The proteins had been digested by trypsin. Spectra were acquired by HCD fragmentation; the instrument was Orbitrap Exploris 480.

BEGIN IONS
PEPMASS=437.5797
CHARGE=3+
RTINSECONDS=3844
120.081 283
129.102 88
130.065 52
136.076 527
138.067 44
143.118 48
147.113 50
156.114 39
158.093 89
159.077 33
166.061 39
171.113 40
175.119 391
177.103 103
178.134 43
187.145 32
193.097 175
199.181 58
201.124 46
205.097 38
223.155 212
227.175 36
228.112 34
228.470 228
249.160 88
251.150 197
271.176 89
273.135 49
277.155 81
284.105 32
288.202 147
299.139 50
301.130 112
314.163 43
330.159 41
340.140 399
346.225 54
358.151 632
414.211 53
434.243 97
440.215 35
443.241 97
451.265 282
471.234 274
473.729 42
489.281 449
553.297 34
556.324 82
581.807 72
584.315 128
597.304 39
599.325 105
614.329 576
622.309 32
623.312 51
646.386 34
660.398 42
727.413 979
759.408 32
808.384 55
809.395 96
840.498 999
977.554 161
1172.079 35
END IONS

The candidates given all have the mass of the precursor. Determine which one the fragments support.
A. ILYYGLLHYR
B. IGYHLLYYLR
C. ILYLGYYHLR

The answer is B.

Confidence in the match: 99%
Peak annotations: 136.08 imm(Y); 143.12 a2; 158.09 y1-NH3; 171.11 b2; 175.12 y1; 199.18 int LL-CO; 223.16 int HL-CO; 227.18 int LL; 249.16 int LY-CO; 251.15 int HL; 271.18 y2-NH3; 273.14 int YH-CO; 277.16 int LY; 288.20 y2; 301.13 int YH; 358.15 int GYH; 414.21 int YHL; 434.24 y3-NH3; 440.22 int LYY; 443.24 a4; 451.27 y3; 471.23 b4; 489.28 y7^2+; 556.32 a5; 584.32 b5; 597.30 y4-NH3; 599.33 y9^2+; 614.33 y4; 727.41 y5; 840.50 y6; 977.55 y7